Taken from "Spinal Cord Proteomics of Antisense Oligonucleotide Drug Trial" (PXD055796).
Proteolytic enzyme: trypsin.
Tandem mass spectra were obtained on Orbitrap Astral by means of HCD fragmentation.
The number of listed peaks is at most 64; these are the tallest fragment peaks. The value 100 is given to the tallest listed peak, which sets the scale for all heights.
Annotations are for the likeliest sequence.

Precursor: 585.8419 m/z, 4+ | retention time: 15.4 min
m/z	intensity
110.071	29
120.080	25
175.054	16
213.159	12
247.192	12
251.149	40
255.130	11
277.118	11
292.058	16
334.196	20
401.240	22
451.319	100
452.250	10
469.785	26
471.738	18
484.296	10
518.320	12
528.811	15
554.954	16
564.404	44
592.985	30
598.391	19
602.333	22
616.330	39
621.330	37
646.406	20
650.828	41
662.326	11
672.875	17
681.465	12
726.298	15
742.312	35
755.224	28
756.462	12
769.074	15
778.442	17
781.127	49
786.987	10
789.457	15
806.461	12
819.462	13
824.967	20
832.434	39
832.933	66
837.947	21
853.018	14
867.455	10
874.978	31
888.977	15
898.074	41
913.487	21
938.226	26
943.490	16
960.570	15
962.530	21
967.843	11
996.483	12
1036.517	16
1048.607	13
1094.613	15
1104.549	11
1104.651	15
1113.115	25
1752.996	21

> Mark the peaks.
451.319 = y1; 832.933 = b12^2+ M+1; 564.404 = y2; 832.434 = b12^2+; 616.330 = b8^2+; 110.071 = imm. H; 120.080 = imm. F; 646.406 = b3; 672.875 = b9^2+; 1094.613 = b7; 888.977 = b13^2+

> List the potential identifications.
[+304.2071]-DILYIGDHIFGDILK[+304.2071] [firm, 99%]

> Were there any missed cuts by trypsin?
No, none.

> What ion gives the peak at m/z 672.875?
m/z: 672.875 | Ion: b9^2+ | Description: the first 9 residues (DILYIGDHI), charge 2+